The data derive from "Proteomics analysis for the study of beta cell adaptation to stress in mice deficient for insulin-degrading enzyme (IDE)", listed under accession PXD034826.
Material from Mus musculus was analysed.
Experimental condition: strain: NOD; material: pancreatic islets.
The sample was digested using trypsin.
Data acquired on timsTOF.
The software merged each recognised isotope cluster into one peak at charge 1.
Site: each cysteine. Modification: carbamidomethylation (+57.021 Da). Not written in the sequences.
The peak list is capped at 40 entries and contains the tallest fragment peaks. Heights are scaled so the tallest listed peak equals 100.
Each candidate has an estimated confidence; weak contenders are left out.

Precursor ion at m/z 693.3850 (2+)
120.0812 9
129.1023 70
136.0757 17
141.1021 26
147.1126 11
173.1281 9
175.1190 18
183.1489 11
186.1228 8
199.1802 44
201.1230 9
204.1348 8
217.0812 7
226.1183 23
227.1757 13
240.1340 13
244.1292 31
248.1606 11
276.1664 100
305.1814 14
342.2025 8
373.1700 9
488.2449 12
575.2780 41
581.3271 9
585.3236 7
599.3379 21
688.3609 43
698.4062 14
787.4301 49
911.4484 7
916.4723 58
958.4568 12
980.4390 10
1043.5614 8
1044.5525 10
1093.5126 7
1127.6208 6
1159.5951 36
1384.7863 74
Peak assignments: 175.1190 = y1; 276.1664 = y2; 488.2449 = y4; 575.2780 = y5; 688.3609 = y6; 787.4301 = y7; 916.4723 = y8; 1159.5951 = y10; 227.1757 = b2; 342.2025 = b3; 599.3379 = b5; 698.4062 = b6; 581.3271 = b5-H2O; 199.1802 = a2; 173.1281 = internal IS-CO; 201.1230 = internal IS; 217.0812 = internal DT; 244.1292 = internal DK; 373.1700 = internal DKE
Top hit: LIDKEVISPDTR
ID confidence: confident, 99%
Modified residues: none
Elemental formula: C60H104N16O21
Theoretical neutral mass: 1384.7562 Da
Error: -0.5 ppm
Protein: NADH-cytochrome b5 reductase 3 (Cyb5r3, Q9DCN2)
Position in protein: 47-58
Protein's organism: Mus musculus